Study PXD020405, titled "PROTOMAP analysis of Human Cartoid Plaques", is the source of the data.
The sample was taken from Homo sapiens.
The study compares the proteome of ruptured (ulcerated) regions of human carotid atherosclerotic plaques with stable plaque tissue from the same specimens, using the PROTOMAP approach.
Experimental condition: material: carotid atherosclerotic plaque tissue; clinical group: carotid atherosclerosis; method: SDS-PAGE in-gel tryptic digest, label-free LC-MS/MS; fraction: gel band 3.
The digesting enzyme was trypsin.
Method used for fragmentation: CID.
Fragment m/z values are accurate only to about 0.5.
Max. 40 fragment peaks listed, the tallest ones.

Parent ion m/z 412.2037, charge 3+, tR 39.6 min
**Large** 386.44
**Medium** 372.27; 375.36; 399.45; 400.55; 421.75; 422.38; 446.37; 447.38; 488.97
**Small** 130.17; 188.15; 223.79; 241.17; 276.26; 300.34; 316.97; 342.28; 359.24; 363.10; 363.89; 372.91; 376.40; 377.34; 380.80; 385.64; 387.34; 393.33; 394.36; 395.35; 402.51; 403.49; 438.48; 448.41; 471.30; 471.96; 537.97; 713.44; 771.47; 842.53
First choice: EETDKWAVEK (99%)
Mods: none
Molecular formula: C54H83N13O20
Theoretical neutral mass: 1233.5877 Da
Precursor error: +1.2 ppm
Backbone bonds with an ion: 6 of 9
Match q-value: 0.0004
Source protein: Adipocyte enhancer-binding protein 1 (AEBP1, Q8IUX7)
Taxon: Homo sapiens
Observed mass: 1233.589 Da
Identified fragments:
ion	m/z
b6-H2O++	386.44
y4+	446.37
y3+	375.36
b7-H2O++	421.75
y4+ iso1	447.38
y8++	488.97
y3+ iso1	376.40
y7++	438.48
y4++	223.79
y2+	276.26
y3++	188.15
b2-H2O+	241.17
y6++	380.80